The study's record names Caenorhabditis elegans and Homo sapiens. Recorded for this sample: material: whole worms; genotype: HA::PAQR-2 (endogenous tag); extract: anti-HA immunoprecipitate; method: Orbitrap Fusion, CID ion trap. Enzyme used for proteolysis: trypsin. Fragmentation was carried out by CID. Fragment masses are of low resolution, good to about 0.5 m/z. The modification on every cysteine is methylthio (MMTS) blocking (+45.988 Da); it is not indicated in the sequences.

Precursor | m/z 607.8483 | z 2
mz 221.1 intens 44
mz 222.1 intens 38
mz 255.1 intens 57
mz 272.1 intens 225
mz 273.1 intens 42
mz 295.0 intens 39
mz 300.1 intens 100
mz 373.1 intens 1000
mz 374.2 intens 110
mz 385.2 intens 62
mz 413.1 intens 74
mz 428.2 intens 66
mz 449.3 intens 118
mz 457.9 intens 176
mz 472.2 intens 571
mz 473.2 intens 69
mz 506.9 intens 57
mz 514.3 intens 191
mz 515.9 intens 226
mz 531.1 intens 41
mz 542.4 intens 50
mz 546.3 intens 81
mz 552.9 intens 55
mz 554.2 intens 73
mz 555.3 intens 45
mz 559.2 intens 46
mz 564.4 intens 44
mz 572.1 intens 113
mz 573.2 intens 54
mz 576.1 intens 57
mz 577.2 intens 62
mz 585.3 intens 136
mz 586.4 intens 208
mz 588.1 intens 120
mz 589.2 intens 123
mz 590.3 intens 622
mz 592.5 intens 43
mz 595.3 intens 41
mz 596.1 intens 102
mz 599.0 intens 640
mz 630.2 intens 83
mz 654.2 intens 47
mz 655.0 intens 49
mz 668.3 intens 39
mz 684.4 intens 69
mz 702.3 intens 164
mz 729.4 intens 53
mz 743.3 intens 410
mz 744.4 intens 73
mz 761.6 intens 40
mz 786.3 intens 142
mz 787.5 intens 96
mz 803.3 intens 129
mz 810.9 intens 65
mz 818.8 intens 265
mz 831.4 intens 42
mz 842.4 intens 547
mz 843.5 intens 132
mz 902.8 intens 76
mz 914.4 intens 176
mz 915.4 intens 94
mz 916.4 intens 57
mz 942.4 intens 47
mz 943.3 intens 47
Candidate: AIQAM(ox)VIVPTR - 0.99
PTMs: oxidation on M5; Calculated mass: 1213.6853 Da; Mass error: -2.7 ppm; Matched intensity: 47%; Bond coverage: 6 of 10; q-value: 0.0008; Protein match: ATP-dependent RNA helicase cgh-1 (cgh-1, Q95YF3); Residues: 111-121; Precursor neutral mass: 1213.682 Da
What each peak is: 373.1 (y3+), 472.2 (y4+), 585.3 (y5+), 684.4 (y6+), 831.4 (y7+), 515.9 (y9++), 531.1 (b5+), 630.2 (b6+), 743.3 (b7+), 842.4 (b8+), 295.0 (b3-H2O+), 599.0 (p-H2O++), 374.2 (y3+ isotope), 473.2 (y4+ isotope), 744.4 (b7+ isotope), 843.5 (b8+ isotope)